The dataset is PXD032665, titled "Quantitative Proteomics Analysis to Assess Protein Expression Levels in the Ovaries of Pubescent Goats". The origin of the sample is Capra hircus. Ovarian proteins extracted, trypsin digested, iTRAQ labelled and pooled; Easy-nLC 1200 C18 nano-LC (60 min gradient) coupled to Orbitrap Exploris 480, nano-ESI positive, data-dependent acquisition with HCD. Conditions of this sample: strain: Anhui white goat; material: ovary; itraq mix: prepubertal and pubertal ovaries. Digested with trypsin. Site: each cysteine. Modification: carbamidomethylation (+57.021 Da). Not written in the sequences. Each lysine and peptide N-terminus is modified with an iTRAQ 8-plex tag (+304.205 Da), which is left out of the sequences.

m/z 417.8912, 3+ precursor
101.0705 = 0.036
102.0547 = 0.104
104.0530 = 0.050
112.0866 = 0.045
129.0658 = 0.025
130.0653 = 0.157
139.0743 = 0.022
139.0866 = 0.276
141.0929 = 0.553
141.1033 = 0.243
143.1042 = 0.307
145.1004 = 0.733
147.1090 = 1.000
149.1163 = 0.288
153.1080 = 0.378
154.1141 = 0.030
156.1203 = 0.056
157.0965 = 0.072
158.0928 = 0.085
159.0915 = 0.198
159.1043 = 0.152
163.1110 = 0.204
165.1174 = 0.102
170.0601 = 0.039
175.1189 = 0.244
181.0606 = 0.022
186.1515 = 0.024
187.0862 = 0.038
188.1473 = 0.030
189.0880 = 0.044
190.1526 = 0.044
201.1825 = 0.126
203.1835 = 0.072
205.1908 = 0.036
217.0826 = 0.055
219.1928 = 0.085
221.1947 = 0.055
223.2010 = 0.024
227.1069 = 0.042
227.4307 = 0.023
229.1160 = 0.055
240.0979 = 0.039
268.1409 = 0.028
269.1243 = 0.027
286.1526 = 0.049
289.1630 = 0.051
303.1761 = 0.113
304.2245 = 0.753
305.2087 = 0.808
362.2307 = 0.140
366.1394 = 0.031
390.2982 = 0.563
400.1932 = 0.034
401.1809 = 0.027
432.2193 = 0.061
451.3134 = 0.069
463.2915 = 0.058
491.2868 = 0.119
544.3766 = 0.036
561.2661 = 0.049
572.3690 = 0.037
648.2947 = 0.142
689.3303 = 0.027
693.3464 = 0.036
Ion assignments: 175.1189 y1, 303.1761 y2, 432.2193 y3, 561.2661 y4, 648.2947 y5, 491.2868 b1, 158.0928 y1-NH3, 286.1526 y2-NH3, 463.2915 a1, 101.0705 Q immonium, 102.0547 E immonium, 112.0866 R-NH3 immonium, 159.0915 W immonium
Rank 1: WLSEEQR (prob. 0.90)
Calculated monoisotopic mass: 1250.6562 Da
Share of listed intensity explained: 14%
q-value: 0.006
Observed mass: 1250.652 Da
Residues the ladder does not order: none